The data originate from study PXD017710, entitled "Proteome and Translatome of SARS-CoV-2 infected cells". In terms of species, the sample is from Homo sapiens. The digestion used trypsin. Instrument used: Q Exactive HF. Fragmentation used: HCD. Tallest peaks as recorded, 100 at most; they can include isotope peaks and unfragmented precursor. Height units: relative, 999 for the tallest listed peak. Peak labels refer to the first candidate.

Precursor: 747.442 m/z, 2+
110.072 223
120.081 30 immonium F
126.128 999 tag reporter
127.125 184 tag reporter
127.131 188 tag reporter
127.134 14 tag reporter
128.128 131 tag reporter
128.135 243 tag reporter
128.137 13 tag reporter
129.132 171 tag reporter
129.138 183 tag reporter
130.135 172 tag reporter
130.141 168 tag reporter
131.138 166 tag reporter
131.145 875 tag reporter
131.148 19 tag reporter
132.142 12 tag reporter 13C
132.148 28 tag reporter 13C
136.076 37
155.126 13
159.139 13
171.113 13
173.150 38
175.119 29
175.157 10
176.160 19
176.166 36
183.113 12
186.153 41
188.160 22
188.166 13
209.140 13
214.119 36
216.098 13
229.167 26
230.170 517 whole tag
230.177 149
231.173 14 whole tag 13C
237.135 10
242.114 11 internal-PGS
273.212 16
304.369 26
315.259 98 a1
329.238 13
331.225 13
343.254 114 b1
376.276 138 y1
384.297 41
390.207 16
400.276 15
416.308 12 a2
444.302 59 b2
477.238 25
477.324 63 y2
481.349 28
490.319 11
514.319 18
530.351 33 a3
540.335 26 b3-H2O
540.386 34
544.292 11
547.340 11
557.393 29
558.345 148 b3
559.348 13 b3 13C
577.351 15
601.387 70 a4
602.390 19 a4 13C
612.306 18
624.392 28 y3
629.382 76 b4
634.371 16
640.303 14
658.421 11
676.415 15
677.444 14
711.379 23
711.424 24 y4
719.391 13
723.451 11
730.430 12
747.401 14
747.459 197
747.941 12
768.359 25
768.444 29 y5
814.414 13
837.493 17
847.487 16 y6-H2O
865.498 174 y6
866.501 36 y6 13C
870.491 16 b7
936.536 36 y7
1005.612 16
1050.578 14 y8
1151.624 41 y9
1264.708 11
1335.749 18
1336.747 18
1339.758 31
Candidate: (+229.16)-LTNAPGSFTK(+229.16)
Conf.: confident, 99%
PTMs: a TMT 6/10/11-plex tag on the N-terminus and a TMT 6/10/11-plex tag on K10; Monoisotopic mass: 1492.8655 Da; Share of listed intensity explained: 77%; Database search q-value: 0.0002; Protein match: Breast cancer type 1 susceptibility protein (BRCA1, P38398); Location: 702-711; Organism: Homo sapiens; Order not fixed by the main ion series: none